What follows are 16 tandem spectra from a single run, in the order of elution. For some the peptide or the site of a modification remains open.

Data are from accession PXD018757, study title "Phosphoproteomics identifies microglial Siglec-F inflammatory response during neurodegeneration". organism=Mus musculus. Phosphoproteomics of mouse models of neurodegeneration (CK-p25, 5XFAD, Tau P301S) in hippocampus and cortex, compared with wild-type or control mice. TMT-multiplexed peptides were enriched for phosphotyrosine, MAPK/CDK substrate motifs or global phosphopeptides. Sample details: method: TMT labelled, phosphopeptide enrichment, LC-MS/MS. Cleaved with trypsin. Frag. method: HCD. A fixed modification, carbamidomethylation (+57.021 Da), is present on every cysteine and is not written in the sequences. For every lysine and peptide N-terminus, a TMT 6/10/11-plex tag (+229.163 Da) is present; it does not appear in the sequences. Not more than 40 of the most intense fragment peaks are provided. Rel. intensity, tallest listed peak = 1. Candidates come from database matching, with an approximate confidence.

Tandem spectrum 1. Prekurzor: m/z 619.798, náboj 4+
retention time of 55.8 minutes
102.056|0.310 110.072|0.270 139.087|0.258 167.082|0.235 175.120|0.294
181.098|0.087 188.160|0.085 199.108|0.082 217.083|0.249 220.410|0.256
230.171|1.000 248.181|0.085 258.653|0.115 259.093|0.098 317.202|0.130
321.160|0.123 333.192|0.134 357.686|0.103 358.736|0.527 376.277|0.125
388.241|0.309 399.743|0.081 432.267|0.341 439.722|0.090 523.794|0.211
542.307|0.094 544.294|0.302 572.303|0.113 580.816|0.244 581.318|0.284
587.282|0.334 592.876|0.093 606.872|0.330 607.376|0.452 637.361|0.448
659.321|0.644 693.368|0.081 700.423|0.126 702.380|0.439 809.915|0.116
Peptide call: SASS[+79.9663]DTSEELNSQDSPKR (50%) / SAS[+79.9663]SDTSEELNSQDSPKR (40%) / SASSDT[+79.9663]SEELNSQDSPKR (5%)
Protein: Na(+)/H(+) exchange regulatory cofactor NHE-RF1 (Nherf1, P70441)
Peak assignments (best match): 175.120: y_1, 358.736: y_4²⁺, 523.794: y_7²⁺, 580.816: y_8²⁺, 637.361: y_9²⁺, 809.915: y_12²⁺, 317.202: b_1, 388.241: b_2, 572.303: y_8-NH3²⁺, 693.368: y_10-NH3²⁺, 544.294: b_4-H3PO4, 659.321: b_5-H3PO4, 102.056: imm. E, 230.171: cleaved tag, 581.318: y_8²⁺ isotope

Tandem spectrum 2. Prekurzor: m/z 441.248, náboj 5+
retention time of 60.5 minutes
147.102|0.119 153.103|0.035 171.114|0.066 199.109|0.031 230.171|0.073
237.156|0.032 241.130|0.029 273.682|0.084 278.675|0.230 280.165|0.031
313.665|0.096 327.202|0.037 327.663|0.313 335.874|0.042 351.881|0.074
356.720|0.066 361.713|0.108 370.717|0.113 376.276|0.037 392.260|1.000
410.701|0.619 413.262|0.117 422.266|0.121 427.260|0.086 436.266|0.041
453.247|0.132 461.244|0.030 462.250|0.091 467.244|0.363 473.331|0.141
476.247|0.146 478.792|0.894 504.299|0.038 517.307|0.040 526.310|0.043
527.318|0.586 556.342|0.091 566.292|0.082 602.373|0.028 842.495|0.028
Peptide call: SRT[+79.9663]PSLPTPPTREPK (90%) / S[+79.9663]RTPSLPTPPTREPK (5%)
Monoisotopic mass: 2201.1975 Da; Protein: Microtubule-associated protein tau (Mapt, P10637)
Peak assignments (best match): 376.276: y_1, 473.331: y_2, 602.373: y_3, 478.792: y_6²⁺, 527.318: y_7²⁺, 351.881: y_7³⁺, 237.156: b_2²⁺, 327.663: b_3²⁺, 476.247: b_6²⁺, 842.495: y_5-NH3, 556.342: b_3-H3PO4, 278.675: b_3-H3PO4²⁺, 327.202: b_4-H3PO4²⁺, 370.717: b_5-H3PO4²⁺, 410.701: b_5-H2O²⁺, 427.260: b_6-H3PO4²⁺, 467.244: b_6-H2O²⁺, 526.310: b_8-H3PO4²⁺, 566.292: b_8-H2O²⁺, 171.114: internal PT-CO, 199.109: internal PT, 230.171: cleaved tag

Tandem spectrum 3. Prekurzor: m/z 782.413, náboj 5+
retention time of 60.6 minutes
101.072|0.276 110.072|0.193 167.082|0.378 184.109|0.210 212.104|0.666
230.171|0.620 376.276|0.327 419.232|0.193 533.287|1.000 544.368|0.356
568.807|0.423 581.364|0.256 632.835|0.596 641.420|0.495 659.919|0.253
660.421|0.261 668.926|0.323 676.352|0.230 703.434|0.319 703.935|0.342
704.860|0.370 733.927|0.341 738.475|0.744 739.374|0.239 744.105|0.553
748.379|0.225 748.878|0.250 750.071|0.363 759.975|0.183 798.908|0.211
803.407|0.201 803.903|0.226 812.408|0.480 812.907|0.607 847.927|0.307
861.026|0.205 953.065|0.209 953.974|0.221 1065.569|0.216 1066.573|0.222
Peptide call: REHANIDAQSGSQAPNPSTTISPGKS[+79.9663]PPPAK (65%) / REHANIDAQSGSQAPNPSTTIS[+79.9663]PGKSPPPAK (30%)
Protein: NAD-dependent protein deacetylase sirtuin-2 (Sirt2, Q8VDQ8)
Peak assignments (best match): 376.276: y_1, 544.368: y_3, 641.420: y_4, 738.475: y_5, 419.232: b_5²⁺, 1065.569: b_7, 533.287: b_7²⁺, 568.807: b_8²⁺, 632.835: b_9²⁺, 676.352: b_10²⁺, 704.860: b_11²⁺, 748.379: b_12²⁺, 812.408: b_13²⁺, 847.927: b_14²⁺, 659.919: y_9-H3PO4²⁺, 703.434: y_10-H3PO4²⁺, 759.975: y_11-H3PO4²⁺, 861.026: y_13-H3PO4²⁺, 953.065: y_15-H3PO4²⁺, 739.374: b_12-H2O²⁺, 803.407: b_13-H2O²⁺, 803.903: b_13-NH3²⁺, 184.109: internal PN-CO, 212.104: internal PN, 101.072: imm. Q, 110.072: imm. H, 230.171: cleaved tag, 660.421: y_9-H3PO4²⁺ isotope, 703.935: y_10-H3PO4²⁺ isotope, 748.878: b_12²⁺ isotope, 812.907: b_13²⁺ isotope, 1066.573: b_7 isotope

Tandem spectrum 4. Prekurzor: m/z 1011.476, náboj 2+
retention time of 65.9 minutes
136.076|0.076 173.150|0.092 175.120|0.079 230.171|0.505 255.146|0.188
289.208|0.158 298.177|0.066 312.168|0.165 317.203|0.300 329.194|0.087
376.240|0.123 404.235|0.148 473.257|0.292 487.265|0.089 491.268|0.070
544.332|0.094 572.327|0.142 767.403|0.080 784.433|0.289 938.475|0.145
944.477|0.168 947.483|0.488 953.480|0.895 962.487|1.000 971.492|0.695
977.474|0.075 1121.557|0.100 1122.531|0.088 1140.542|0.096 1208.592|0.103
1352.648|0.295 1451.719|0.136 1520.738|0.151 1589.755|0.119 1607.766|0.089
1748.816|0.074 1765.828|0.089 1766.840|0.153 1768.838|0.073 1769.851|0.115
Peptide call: SSS[+79.9663]VGSSSSYPISSAGPR (95%)
Monoisotopic mass: 2020.9306 Da; Protein: Plectin (Plec, Q9QXS1)
Peak assignments: 175.120: y_1, 329.194: y_3, 487.265: y_5, 784.433: y_8, 1121.557: y_11, 1208.592: y_12, 1352.648: y_14, 1451.719: y_15, 317.203: b_1, 404.235: b_2, 255.146: y_2-NH3, 312.168: y_3-NH3, 767.403: y_8-NH3, 1520.738: y_16-H3PO4, 1607.766: y_17-H3PO4, 473.257: b_3-H3PO4, 572.327: b_4-H3PO4, 977.474: b_9-H3PO4, 1140.542: b_10-H3PO4, 289.208: a_1, 376.240: a_2, 962.487: prec-H3PO4²⁺, 298.177: internal PIS, 136.076: imm. Y, 230.171: cleaved tag

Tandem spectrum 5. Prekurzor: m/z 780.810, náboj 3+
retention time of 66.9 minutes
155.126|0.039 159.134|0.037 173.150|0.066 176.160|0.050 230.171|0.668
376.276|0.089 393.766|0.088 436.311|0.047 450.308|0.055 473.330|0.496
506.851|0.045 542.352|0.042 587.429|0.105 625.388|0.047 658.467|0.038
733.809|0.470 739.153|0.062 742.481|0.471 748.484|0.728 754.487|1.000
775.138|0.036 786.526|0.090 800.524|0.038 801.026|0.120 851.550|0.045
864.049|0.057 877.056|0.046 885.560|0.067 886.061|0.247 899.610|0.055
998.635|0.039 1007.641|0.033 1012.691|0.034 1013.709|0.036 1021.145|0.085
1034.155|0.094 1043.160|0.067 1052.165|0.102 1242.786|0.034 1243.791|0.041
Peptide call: KAQIITEKTS[+79.9663]PK (95%)
Monoisotopic mass: 2339.4001 Da; Protein: Reticulon-4 (Rtn4, Q99P72)
Peak assignments: 376.276: y_1, 473.330: y_2, 587.429: b_1, 658.467: b_2, 786.526: b_3, 393.766: b_3²⁺, 899.610: b_4, 450.308: b_4²⁺, 1012.691: b_5, 506.851: b_5²⁺, 1242.786: b_7, 800.524: b_8²⁺, 542.352: y_3-H3PO4, 885.560: b_10-H3PO4²⁺, 775.138: prec-NH3³⁺, 230.171: cleaved tag, 1243.791: b_7 isotope

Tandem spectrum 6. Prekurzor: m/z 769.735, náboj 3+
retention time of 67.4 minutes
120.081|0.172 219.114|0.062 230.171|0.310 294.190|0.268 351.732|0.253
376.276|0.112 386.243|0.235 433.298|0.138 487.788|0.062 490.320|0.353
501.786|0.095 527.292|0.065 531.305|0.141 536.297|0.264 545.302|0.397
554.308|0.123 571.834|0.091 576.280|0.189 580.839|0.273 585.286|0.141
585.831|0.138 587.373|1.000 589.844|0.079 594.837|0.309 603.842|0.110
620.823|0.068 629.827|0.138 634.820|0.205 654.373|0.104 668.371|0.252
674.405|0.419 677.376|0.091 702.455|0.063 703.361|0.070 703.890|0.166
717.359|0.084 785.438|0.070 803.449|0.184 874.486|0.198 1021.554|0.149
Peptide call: KDS[+79.9663]GSSSVFAESPGGK (65%) / KDSGSS[+79.9663]SVFAESPGGK (20%) / KDSGS[+79.9663]SSVFAESPGGK (10%)
Protein: SRC kinase signaling inhibitor 1 (Srcin1, Q9QWI6)
Peak assignments (best match): 376.276: y_1, 433.298: y_2, 490.320: y_3, 587.373: y_4, 294.190: y_4²⁺, 674.405: y_5, 803.449: y_6, 874.486: y_7, 1021.554: y_8, 702.455: b_2, 351.732: b_2²⁺, 717.359: b_9²⁺, 785.438: y_6-H2O, 386.243: b_3-H3PO4²⁺, 501.786: b_6-H3PO4²⁺, 545.302: b_7-H3PO4²⁺, 585.286: b_7-H2O²⁺, 594.837: b_8-H3PO4²⁺, 634.820: b_8-H2O²⁺, 668.371: b_9-H3PO4²⁺, 703.890: b_10-H3PO4²⁺, 219.114: internal FA, 120.081: imm. F, 230.171: cleaved tag

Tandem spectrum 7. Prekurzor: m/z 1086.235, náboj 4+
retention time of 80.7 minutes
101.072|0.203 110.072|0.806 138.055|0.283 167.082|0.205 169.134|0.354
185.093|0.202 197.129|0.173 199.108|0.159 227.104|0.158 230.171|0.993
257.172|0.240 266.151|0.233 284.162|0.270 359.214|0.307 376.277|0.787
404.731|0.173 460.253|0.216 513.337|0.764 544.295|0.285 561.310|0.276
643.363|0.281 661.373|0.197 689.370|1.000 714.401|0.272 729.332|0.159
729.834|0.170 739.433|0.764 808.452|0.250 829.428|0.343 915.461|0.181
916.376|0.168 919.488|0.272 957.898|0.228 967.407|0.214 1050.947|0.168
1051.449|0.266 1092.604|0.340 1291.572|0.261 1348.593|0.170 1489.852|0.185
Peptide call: ETTQPETCDGHGCETVS[+79.9663]PSNSATPVSLGVQS[+79.9663]PEHK (45%) / ETTQPETCDGHGCET[+79.9663]VSPSNSATPVSLGVQS[+79.9663]PEHK (25%) / ETTQPETCDGHGCETVSPSNSAT[+79.9663]PVSLGVQS[+79.9663]PEHK (10%)
Peak assignments (best match): 376.277: y_1, 513.337: y_2, 257.172: y_2²⁺, 739.433: y_4, 359.214: b_1, 561.310: b_3, 689.370: b_4, 915.461: b_6, 1291.572: b_9, 1348.593: b_10, 916.376: b_14²⁺, 808.452: y_5-H3PO4, 404.731: y_5-H3PO4²⁺, 1092.604: y_8-H3PO4, 957.898: b_15-H2O²⁺, 1050.947: b_17-H3PO4²⁺, 661.373: a_4, 167.082: internal PS-H2O, 169.134: internal PV-CO, 185.093: internal PS, 197.129: internal PV, 199.108: internal TP, 227.104: internal PE, 266.151: internal PVS-H2O, 284.162: internal PVS, 101.072: imm. Q, 110.072: imm. H, 230.171: cleaved tag, 1051.449: b_17-H3PO4²⁺ isotope

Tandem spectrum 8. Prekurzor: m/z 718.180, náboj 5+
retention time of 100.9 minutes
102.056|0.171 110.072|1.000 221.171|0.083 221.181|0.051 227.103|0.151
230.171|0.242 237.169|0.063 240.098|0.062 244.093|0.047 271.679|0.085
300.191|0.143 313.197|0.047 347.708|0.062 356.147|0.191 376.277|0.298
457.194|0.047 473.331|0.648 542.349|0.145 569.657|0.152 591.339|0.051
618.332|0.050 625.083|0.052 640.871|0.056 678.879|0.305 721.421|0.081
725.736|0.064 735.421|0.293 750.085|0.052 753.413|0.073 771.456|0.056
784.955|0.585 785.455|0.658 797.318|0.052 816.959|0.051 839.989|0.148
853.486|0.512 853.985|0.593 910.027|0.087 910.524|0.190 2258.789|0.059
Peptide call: VSIQSRPGSSQLVHIPEETQENISTS[+79.9663]PK (90%)
Monoisotopic mass: 3585.8446 Da; Protein: Phospholipid phosphatase-related protein type 4 (Plppr4, Q7TME0)
Peak assignments: 376.277: y_1, 473.331: y_2, 237.169: y_2²⁺, 678.879: b_11²⁺, 735.421: b_12²⁺, 784.955: b_13²⁺, 853.486: b_14²⁺, 910.027: b_15²⁺, 542.349: y_3-H3PO4, 271.679: y_3-H3PO4²⁺, 227.103: internal PE, 244.093: internal EN, 356.147: internal PEE, 457.194: internal PEET, 102.056: imm. E, 110.072: imm. H, 230.171: cleaved tag, 785.455: b_13²⁺ isotope, 853.985: b_14²⁺ isotope

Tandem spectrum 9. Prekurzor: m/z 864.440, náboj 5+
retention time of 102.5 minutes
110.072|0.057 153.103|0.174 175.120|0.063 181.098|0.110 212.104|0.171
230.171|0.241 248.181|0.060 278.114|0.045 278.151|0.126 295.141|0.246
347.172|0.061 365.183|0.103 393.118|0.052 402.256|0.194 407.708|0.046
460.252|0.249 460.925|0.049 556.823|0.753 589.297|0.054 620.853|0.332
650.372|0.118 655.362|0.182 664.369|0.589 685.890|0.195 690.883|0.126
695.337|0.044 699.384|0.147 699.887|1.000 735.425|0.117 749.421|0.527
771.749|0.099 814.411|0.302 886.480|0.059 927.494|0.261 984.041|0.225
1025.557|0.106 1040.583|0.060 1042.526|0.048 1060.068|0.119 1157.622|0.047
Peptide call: EKSPPDQSAVPNT[+79.9663]PPST[+79.9663]PVKLEEDLPQEPTSR (55%) / EKSPPDQSAVPNTPPS[+79.9663]T[+79.9663]PVKLEEDLPQEPTSR (25%)
Peak assignments (best match): 175.120: y_1, 460.252: y_4, 589.297: y_5, 814.411: y_7, 407.708: y_7²⁺, 927.494: y_8, 1042.526: y_9, 984.041: y_15²⁺, 402.256: b_3²⁺, 556.823: b_6²⁺, 620.853: b_7²⁺, 664.369: b_8²⁺, 699.887: b_9²⁺, 749.421: b_10²⁺, 1025.557: y_16-H3PO4²⁺, 655.362: b_8-H2O²⁺, 690.883: b_9-H2O²⁺, 212.104: internal PN, 393.118: internal PNT[+79.9663], 230.171: cleaved tag

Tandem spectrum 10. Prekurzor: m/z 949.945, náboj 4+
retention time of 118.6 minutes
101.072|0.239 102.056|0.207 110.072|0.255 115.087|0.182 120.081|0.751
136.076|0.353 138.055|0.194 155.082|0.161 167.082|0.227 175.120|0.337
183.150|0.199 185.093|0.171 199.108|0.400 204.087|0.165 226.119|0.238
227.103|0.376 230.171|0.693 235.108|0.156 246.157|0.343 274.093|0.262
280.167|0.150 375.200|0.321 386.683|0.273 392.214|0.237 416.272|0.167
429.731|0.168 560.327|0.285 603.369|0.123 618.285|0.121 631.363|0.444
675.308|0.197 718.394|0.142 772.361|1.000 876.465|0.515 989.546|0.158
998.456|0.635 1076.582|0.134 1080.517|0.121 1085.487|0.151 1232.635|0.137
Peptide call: SVSGASTGLSSS[+79.9663]PLSSPRS[+79.9663]PVFSFSPEPGAGDEAR (15%) / SVSGASTGLSSS[+79.9663]PLSS[+79.9663]PRSPVFSFSPEPGAGDEAR (15%) / SVSGASTGLSSS[+79.9663]PLSSPRSPVFSFS[+79.9663]PEPGAGDEAR (10%) / SVSGASTGLSSS[+79.9663]PLSSPRSPVFS[+79.9663]FSPEPGAGDEAR (5%)
Peak assignments (best match): 175.120: y_1, 246.157: y_2, 375.200: y_3, 618.285: y_6, 675.308: y_7, 772.361: y_8, 386.683: y_8²⁺, 998.456: y_10, 1085.487: y_11, 416.272: b_2, 560.327: b_4, 631.363: b_5, 718.394: b_6, 876.465: b_8, 989.546: b_9, 1076.582: b_10, 1232.635: b_12-H3PO4, 603.369: a_5, 155.082: internal PG, 167.082: internal SP-H2O, 185.093: internal SP, 199.108: internal PE-CO, 226.119: internal PGA, 227.103: internal PE, 235.108: internal FS, 102.056: imm. E, 120.081: imm. F, 230.171: cleaved tag

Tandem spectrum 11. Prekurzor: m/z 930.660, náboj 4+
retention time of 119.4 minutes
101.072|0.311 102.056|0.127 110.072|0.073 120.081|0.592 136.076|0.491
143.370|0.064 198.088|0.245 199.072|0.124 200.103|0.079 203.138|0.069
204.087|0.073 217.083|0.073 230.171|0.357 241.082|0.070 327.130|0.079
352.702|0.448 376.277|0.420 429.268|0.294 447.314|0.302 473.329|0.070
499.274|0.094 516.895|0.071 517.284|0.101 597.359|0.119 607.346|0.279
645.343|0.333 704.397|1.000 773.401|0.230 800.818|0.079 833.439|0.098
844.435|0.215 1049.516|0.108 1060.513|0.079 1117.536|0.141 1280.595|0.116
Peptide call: EGTQQASEGYFS[+79.9663]QSQEEEFAQSEEPCAK (45%) / EGTQQASEGYFSQS[+79.9663]QEEEFAQSEEPCAK (40%)
Protein: Drebrin (Dbn1, A0A0R4J1E3)
Peak assignments (best match): 376.277: y_1, 447.314: y_2, 607.346: y_3, 704.397: y_4, 352.702: y_4²⁺, 833.439: y_5, 1049.516: y_7, 517.284: b_3, 645.343: b_4, 773.401: b_5, 844.435: b_6, 1060.513: b_8, 1117.536: b_9, 1280.595: b_10, 499.274: b_3-H2O, 199.072: internal SE-H2O, 200.103: internal QA, 217.083: internal SE, 101.072: imm. Q, 102.056: imm. E, 120.081: imm. F, 136.076: imm. Y, 230.171: cleaved tag

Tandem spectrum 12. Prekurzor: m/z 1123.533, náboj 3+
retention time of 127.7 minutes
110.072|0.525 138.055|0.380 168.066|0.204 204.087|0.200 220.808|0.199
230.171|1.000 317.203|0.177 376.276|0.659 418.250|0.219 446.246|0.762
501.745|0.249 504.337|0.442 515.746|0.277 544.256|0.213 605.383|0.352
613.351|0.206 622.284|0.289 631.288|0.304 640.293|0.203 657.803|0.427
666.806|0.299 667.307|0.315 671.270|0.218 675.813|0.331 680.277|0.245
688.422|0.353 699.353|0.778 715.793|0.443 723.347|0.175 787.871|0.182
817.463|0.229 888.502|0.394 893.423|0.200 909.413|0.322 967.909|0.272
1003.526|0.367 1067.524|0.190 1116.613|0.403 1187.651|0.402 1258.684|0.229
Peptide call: SEPSS[+79.9663]PDHGSSAIEQDLAALDAEM[+15.9949]TQK (65%) / SEPS[+79.9663]SPDHGSSAIEQDLAALDAEM[+15.9949]TQK (20%)
Peak assignments (best match): 376.276: y_1, 504.337: y_2, 605.383: y_3, 1067.524: y_7, 317.203: b_1, 446.246: b_2, 688.422: y_4-CH4SO, 817.463: y_5-CH4SO, 888.502: y_6-CH4SO, 1003.526: y_7-CH4SO, 1116.613: y_8-CH4SO, 1187.651: y_9-CH4SO, 1258.684: y_10-CH4SO, 699.353: b_5-H3PO4, 640.293: b_11-H3PO4²⁺, 680.277: b_11-H2O²⁺, 675.813: b_12-H3PO4²⁺, 715.793: b_12-H2O²⁺, 418.250: a_2, 110.072: imm. H, 230.171: cleaved tag

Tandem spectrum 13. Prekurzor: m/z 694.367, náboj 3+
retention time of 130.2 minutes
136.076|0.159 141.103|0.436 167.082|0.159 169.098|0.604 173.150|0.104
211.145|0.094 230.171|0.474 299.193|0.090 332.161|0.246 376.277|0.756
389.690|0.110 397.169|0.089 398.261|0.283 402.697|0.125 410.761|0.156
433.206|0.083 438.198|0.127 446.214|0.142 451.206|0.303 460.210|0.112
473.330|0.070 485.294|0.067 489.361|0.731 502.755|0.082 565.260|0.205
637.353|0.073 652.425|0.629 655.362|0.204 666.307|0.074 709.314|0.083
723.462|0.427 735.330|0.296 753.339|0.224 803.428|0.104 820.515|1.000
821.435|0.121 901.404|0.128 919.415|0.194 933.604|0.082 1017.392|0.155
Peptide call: S[+79.9663]VSTS[+79.9663]PSILPAYLK (65%) / S[+79.9663]VST[+79.9663]SPSILPAYLK (25%) / S[+79.9663]VS[+79.9663]TSPSILPAYLK (10%)
Protein: G protein-regulated inducer of neurite outgrowth 3 (Gprin3, Q8BWS5)
Peak assignments (best match): 376.277: y_1, 489.361: y_2, 652.425: y_3, 723.462: y_4, 820.515: y_5, 410.761: y_5²⁺, 933.604: y_6, 397.169: b_1, 398.261: b_2-H3PO4, 485.294: b_3-H3PO4, 565.260: b_3-H2O, 666.307: b_4-H2O, 753.339: b_5-H3PO4, 1017.392: b_7-H2O, 141.103: internal PA-CO, 169.098: internal PA, 211.145: internal LP, 332.161: internal PAY, 136.076: imm. Y, 230.171: cleaved tag

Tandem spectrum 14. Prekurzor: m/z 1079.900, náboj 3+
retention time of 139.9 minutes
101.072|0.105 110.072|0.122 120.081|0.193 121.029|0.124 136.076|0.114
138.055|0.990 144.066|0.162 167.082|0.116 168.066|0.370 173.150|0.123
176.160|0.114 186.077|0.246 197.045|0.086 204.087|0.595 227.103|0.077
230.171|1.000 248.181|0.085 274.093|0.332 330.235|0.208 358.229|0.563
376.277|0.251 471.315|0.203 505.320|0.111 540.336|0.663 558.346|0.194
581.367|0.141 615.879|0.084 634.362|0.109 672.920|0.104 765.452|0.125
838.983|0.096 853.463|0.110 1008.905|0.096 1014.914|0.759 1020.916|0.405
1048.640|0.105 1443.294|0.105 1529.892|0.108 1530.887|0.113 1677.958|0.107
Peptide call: QLSPES[+79.9663]LGTLQFGELS[+79.9663]LGKEEK (70%) / QLS[+79.9663]PESLGTLQFGELS[+79.9663]LGKEEK (20%) / QLSPESLGT[+79.9663]LQFGELS[+79.9663]LGKEEK (5%)
Protein: Microtubule-associated protein 1A (Map1a, Q9QYR6)
Peak assignments (best match): 376.277: y_1, 505.320: y_2, 634.362: y_3, 1048.640: y_5, 581.367: y_6²⁺, 358.229: b_1, 471.315: b_2, 558.346: b_3, 615.879: y_7-H3PO4²⁺, 1529.892: y_10-H3PO4, 765.452: y_10-H3PO4²⁺, 838.983: y_11-H3PO4²⁺, 540.336: b_3-H2O, 853.463: b_6-H3PO4, 330.235: a_1, 101.072: imm. Q, 120.081: imm. F, 230.171: cleaved tag, 1530.887: y_10-H3PO4 isotope

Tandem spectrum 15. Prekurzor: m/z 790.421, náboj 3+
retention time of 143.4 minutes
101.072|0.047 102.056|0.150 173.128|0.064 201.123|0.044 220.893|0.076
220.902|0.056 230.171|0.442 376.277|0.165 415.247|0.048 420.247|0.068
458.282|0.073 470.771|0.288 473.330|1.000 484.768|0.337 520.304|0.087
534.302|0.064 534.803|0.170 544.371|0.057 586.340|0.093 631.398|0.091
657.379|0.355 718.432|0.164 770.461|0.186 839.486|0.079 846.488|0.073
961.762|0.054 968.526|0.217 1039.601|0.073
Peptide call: VEQALS[+79.9663]EVASSLQSSAPK (99%)
Monoisotopic mass: 2368.2293 Da; Protein: Tetratricopeptide repeat protein 7B (Ttc7b, E9Q6P5)
Peak assignments: 376.277: y_1, 473.330: y_2, 544.371: y_3, 631.398: y_4, 718.432: y_5, 846.488: y_6, 458.282: b_2, 586.340: b_3, 657.379: b_4, 770.461: b_5, 839.486: b_6-H3PO4, 968.526: b_7-H3PO4, 173.128: internal SL-CO, 201.123: internal SL, 101.072: imm. Q, 102.056: imm. E, 230.171: cleaved tag

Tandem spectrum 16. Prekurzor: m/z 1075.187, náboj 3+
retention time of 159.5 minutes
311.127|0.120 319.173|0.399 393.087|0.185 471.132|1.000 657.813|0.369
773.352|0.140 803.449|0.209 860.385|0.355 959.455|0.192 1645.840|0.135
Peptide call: IYIDS[+79.9663]PTNTSISAASFSSLVSPQGGDGSR (55%)
Peak assignments: 319.173: y_3, 773.352: y_8, 860.385: y_9, 959.455: y_10, 803.449: b_5-H3PO4, 1645.840: b_14-H3PO4